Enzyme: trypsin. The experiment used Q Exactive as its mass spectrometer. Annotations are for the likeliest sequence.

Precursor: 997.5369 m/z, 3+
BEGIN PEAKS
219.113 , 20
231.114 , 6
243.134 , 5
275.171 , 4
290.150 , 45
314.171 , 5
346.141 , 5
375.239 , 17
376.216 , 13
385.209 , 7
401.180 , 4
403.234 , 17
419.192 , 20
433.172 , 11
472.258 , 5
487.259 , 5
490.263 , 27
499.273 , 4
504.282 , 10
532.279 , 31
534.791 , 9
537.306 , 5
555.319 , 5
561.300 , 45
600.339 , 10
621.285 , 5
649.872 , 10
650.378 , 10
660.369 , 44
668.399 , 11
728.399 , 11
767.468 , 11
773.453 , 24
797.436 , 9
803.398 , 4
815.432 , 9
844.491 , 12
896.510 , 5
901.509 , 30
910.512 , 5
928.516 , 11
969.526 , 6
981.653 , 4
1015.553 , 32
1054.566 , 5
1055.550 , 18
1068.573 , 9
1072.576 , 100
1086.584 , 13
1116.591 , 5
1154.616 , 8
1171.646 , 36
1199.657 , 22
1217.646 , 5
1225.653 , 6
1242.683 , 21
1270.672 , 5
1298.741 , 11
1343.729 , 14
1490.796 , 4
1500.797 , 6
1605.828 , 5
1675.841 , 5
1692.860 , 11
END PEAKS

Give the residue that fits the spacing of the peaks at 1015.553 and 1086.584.
With a residue mass of 71.037, alanine (A) matches the gap of 71.031.

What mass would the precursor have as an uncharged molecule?
2989.589 Da, calculated as (m/z − 1.00728) × 3.

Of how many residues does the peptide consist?
Its length is 30 residues.

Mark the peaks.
{"275.171": "y2 +QK", "376.216": "y3 +T", "490.263": "y4 +N", "561.300": "y5 +A", "660.369": "y6 +V", "773.453": "y7 +I", "844.491": "y8 +A", "901.509": "y9 +G", "1072.576": "y11 +GN", "1171.646": "y12 +V", "1242.683": "y13 +A", "1343.729": "y14 +T", "1490.796": "y15 +F", "1605.828": "y16 +D", "1692.860": "y17 +S", "219.113": "b2 +FA", "290.150": "b3 +A", "403.234": "b4 +I", "532.279": "b5 +E", "728.399": "b7 +PV", "815.432": "b8 +S", "928.516": "b9 +L", "1015.553": "b10 +S", "1086.584": "b11 +A", "1298.741": "b13 +LV", "1500.797": "b15 +SD", "472.258": "y4-H2O", "499.273": "y10-H2O^2", "1054.566": "y11-H2O", "1055.550": "y11-NH3", "1154.616": "y12-NH3", "1225.653": "y13-NH3", "1675.841": "y17-NH3", "910.512": "b9-H2O", "1068.573": "b11-H2O", "375.239": "a4", "504.282": "a5", "243.134": "int. IE", "314.171": "int. AIE", "385.209": "int. AAIE", "555.319": "int. PVSLSA"}

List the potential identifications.
#1 FAAIEPVSLSALVSDFTAVGNGAIVANTQK, probability 99%

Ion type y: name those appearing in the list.
y2, y3, y4, y5, y6, y7, y8, y9, y11, y12, y13, y14, y15, y16 and y17.